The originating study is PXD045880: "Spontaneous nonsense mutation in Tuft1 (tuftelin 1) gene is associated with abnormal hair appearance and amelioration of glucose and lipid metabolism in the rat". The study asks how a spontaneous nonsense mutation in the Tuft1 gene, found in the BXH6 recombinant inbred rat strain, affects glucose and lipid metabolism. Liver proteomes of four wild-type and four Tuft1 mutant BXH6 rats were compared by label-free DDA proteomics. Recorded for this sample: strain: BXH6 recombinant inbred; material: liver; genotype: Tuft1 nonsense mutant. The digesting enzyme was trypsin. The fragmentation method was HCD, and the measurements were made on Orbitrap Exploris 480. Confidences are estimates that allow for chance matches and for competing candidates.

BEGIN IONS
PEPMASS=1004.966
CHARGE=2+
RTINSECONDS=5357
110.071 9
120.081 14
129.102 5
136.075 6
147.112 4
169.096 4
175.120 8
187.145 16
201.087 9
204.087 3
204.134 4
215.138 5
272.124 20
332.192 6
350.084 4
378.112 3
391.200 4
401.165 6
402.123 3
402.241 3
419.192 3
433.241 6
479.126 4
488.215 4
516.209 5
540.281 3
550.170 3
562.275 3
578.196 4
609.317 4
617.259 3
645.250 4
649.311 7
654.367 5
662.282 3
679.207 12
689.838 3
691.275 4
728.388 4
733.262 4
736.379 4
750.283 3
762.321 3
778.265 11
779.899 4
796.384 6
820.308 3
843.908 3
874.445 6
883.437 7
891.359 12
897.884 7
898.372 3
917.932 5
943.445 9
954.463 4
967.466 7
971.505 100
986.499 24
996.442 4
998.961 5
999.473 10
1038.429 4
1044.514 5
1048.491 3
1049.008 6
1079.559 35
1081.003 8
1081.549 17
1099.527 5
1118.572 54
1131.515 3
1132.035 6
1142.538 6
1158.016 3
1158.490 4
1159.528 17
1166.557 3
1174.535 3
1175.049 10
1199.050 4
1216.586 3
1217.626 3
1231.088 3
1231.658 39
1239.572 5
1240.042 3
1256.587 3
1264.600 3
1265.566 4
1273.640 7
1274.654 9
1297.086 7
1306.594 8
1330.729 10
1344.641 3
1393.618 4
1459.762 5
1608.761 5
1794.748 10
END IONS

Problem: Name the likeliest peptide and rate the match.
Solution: AEAEC(+45.99)EVLFPGYTHLQR
Confidence in the match: 99%

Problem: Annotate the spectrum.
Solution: 110.071 [imm H] | 120.081 [imm F] | 136.075 [imm Y] | 175.120 [y1+] | 201.087 [b2+] | 272.124 [b3+] | 350.084 [int AEC(+45.99)] | 378.112 [int C(+45.99)EV] | 401.165 [b4+] | 419.192 [int PGYT] | 479.126 [int EAEC(+45.99)] | 550.170 [b5+] | 654.367 [y5+] | 679.207 [b6+] | 750.283 [a7+] | 778.265 [b7+] | 796.384 [y13-NH3++] | 874.445 [y7+] | 891.359 [b8+] | 971.505 [y8+] | 996.442 [precursor-NH3++] | 1038.429 [b9+] | 1118.572 [y9+] | 1231.658 [y10+] | 1330.729 [y11+] | 1459.762 [y12+] | 1608.761 [y13+]

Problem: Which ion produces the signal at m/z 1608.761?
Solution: The ion observed at m/z 1608.761 is y13+. It represents the last 13 residues (CEVLFPGYTHLQR), charge 1+.